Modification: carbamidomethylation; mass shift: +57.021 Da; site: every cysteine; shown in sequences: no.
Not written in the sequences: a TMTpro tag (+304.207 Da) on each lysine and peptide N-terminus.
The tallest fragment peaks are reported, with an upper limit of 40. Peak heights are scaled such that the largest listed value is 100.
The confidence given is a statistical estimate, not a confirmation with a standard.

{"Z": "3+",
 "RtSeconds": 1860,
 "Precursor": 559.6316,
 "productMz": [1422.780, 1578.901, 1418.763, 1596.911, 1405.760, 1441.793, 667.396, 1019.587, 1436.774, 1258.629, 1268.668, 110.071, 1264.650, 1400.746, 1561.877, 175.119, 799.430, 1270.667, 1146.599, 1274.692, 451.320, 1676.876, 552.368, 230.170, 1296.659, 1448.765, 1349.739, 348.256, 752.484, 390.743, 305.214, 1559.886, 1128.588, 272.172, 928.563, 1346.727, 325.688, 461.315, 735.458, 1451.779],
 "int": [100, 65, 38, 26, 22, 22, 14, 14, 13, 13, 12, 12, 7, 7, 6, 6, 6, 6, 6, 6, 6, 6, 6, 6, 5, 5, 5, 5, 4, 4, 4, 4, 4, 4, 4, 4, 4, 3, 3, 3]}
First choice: RHS(ph)LSCTK [probable, 90%]
Bond coverage: 4 of 7; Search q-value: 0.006; Protein: Huntingtin (Htt, P51111); Stretches of unproven order: H2-L4, S5-C6
Explained peaks:
| m/z | ion |
|---|---|
| 110.071 | H immonium |
| 305.214 | tag ion |
| 390.743 | b4-H3PO4^2+ |
| 451.320 | y1 |
| 461.315 | b1 |
| 552.368 | y2 |
| 667.396 | b3-H3PO4 |
| 799.430 | y4 |
| 1128.588 | b7-H3PO4 |
| 1676.876 | prec |

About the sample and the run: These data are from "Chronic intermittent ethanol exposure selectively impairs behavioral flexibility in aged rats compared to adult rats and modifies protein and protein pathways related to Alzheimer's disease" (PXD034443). The biological material was derived from Rattus norvegicus. Experimental condition: material: hippocampus; time: aged (70 weeks old at start); extract: phosphopeptide enrichment; tmt mix: ethanol gavage and water gavage rats; fraction: 4. The peptides come from proteins digested with trypsin. Data were collected on Q Exactive HF.